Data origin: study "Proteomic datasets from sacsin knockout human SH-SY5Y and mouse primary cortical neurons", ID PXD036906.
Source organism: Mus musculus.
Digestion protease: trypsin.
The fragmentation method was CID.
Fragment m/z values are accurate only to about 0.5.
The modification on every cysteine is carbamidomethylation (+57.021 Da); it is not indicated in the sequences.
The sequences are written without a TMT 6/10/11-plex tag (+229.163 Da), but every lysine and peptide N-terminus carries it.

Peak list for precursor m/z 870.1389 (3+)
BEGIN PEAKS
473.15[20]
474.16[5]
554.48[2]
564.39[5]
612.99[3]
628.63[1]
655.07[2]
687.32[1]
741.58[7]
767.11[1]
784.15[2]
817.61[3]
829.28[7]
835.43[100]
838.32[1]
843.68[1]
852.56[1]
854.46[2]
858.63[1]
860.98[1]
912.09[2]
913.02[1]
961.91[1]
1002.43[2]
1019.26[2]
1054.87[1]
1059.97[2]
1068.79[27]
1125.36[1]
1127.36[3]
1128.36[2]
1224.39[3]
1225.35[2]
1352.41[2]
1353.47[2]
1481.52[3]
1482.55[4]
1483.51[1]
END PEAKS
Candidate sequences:
1. GFSFVASSLVQEPSQQDVPK (prob. 90%)
PTMs: only the fixed ones
Chemical formula: C112[13C]8H188N26[15N]2O36
Calculated mass: 2607.3950 Da
Error: -0.1 ppm
Intensity explained: 33%
Bonds covered: 4 of 19
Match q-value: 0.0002
Neutral mass: 2607.395 Da
Residues the ladder does not order: G1-L9, Q11-E12, P13-V18, P19-K20
Marked peaks:
y2 473.15
y8 1127.36
y8++ 564.39
b9 1125.36
b10 1224.39
b12 1481.52
b18++ 1068.79
y2 iso1 474.16
y8 iso1 1128.36
b10 iso1 1225.35
b12 iso1 1482.55